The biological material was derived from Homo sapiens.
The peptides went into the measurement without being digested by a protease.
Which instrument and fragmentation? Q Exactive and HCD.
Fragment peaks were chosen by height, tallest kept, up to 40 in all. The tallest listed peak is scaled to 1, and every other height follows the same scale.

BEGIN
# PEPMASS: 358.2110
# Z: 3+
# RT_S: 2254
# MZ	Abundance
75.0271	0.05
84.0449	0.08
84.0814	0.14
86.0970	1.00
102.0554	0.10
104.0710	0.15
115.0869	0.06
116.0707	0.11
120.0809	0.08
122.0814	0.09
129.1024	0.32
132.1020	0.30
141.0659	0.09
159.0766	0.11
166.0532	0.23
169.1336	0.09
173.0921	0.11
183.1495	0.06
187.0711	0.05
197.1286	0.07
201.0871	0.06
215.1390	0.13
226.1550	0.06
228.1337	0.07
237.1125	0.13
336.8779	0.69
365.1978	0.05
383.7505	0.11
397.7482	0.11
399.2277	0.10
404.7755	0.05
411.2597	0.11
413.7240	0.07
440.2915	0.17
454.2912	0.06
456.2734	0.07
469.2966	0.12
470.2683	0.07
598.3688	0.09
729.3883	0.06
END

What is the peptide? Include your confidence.
AERIKPVLM[Oxidation], almost certain, 99%

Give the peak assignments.
84.0449: Imm-E-H2O
84.0814: Imm-K-NH3
86.0970: Imm-L/I
102.0554: Imm-E
166.0532: y1+
173.0921: a2+
201.0871: b2+
215.1390: y2-CH4SO+
336.8779: precursor-CH4SO+++
397.7482: b7++
411.2597: y4-CH4SO+
454.2912: b8++
470.2683: b4+
598.3688: b5+

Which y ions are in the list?
y1.

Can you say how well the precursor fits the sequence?
Taking 358.2110 as the calculated m/z, the error equals +0.1 ppm.

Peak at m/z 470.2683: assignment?
Assignment for m/z 470.2683: b4+, i.e. the first 4 residues (AERI), charge 1+.

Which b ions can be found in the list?
b2, b4, b5, b7 and b8.